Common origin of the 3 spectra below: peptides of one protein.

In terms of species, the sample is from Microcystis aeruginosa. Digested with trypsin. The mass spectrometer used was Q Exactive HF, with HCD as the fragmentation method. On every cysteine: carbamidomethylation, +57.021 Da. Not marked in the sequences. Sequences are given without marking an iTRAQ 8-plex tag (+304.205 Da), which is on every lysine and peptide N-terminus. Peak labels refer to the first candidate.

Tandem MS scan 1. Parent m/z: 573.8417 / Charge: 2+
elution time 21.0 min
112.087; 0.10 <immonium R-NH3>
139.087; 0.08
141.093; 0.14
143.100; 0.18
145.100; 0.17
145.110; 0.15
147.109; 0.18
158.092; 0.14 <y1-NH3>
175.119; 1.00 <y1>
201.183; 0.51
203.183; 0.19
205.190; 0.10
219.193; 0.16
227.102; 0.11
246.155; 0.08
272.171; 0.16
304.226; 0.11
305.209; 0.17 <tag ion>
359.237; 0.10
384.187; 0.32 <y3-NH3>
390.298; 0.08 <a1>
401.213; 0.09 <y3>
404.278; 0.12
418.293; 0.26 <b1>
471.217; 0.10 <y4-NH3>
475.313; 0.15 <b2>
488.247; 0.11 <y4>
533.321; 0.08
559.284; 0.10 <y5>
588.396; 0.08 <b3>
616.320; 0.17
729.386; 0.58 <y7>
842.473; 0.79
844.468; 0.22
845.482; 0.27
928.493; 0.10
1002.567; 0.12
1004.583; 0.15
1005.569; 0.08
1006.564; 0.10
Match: IGLASPER (prob. 99%)

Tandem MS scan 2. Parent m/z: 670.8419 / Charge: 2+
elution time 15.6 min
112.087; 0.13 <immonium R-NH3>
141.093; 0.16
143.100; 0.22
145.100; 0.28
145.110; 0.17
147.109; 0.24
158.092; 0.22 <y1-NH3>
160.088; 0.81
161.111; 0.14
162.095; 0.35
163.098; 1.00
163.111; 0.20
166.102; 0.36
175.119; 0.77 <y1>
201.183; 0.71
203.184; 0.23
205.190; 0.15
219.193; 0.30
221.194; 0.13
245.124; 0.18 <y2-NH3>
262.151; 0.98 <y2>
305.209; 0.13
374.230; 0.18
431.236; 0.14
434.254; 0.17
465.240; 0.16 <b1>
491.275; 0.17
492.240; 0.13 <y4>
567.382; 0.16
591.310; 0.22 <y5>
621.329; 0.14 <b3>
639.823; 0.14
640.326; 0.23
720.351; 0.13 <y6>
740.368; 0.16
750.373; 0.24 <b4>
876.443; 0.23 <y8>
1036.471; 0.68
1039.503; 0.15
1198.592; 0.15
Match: CGVEVTESR (prob. 99%)

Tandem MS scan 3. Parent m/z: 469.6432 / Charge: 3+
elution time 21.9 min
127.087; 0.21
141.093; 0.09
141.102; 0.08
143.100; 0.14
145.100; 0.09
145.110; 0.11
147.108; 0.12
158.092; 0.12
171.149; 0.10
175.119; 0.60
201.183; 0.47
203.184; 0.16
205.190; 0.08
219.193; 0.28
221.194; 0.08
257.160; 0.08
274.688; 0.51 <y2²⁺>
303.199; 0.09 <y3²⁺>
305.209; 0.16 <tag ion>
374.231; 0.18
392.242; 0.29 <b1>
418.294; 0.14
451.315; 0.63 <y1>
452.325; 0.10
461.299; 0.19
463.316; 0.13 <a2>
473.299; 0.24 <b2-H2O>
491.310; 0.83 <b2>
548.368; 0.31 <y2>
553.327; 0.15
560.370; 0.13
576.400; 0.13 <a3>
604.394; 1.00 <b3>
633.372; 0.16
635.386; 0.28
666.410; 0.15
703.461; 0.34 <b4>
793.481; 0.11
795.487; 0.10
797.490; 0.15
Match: SVIVVGPK (prob. 99%)

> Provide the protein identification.
DNA-directed RNA polymerase subunit gamma (rpoC1, B0JSN9).

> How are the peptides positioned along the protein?
IGLASPER (14-21), CGVEVTESR (89-97), SVIVVGPK (360-367).

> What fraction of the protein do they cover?
25 of the 626 residues, or 4%.